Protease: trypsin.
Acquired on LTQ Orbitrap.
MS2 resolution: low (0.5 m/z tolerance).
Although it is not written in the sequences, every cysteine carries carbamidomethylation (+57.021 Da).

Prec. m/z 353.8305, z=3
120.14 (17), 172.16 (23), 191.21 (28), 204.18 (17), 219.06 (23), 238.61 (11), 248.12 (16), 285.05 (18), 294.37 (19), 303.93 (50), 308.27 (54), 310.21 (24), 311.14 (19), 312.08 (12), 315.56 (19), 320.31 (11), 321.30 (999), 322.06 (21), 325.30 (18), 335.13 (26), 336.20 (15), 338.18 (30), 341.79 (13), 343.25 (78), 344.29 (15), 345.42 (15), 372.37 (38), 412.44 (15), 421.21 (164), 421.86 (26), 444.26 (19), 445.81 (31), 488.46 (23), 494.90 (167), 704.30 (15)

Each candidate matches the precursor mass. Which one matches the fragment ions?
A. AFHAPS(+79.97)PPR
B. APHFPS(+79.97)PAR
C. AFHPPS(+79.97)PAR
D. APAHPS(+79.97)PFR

C: AFHPPS(+79.97)PAR. In terms of matched b and y ions, the counts are 4 for A, 5 for B, 7 for C and 5 for D.

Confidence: 99%
Interpreted peaks:
172.16,y3(2+)
191.21,a2
219.06,b2
310.21,b6-98(2+)
321.30,parent-98(3+)
338.18,b3-18
343.25,y3
372.37,y7-98(2+)
421.21,y7(2+)
445.81,y8-98(2+)
494.90,y8(2+)